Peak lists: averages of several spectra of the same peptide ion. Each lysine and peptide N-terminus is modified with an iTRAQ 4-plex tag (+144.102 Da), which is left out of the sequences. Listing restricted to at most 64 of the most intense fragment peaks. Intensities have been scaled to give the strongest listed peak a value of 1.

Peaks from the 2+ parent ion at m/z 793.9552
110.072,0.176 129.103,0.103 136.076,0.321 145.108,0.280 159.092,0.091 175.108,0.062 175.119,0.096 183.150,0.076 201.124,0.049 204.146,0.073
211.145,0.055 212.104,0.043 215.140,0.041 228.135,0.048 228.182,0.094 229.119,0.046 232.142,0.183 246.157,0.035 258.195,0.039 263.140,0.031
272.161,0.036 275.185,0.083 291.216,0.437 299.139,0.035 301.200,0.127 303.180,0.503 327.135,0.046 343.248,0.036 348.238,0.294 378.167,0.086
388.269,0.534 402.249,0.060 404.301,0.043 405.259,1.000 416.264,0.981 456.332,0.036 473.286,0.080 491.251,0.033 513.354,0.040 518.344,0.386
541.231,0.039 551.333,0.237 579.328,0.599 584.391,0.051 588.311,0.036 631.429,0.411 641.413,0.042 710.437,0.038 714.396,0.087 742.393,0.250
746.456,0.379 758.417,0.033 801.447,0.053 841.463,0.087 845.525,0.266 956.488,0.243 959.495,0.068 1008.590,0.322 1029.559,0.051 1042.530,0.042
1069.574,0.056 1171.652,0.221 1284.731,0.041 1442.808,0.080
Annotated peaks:
y(1) 291.216
y(2) 348.238
y(3) 405.259
y(4) 518.344
y(5) 631.429
y(6) 746.456
y(7) 845.525
y(8) 1008.590
y(9) 1171.652
y(10) 1284.731
b(1) 232.142
b(2) 303.180
b(3) 416.264
b(4) 579.328
b(5) 742.393
b(6) 841.463
b(7) 956.488
b(8) 1069.574
a(1) 204.146
a(2) 275.185
a(3) 388.269
a(4) 551.333
a(5) 714.396
internal-DL-CO 201.124
internal-IGG 228.135
internal-DL 229.119
internal-YV 263.140
internal-YY-CO 299.139
internal-YY 327.135
internal-YVD 378.167
internal-YVDL 491.251
internal-YYVD 541.231
Y immonium 136.076
whole tag 145.108
Call: SALYYVDLIGGK
ID confidence: 99%
Modified residues: only the fixed ones
Explained intensity: 82%
Order not fixed by the main ion series: none

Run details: Material from Plasmodium falciparum was analysed. Peptide fragmentation: HCD.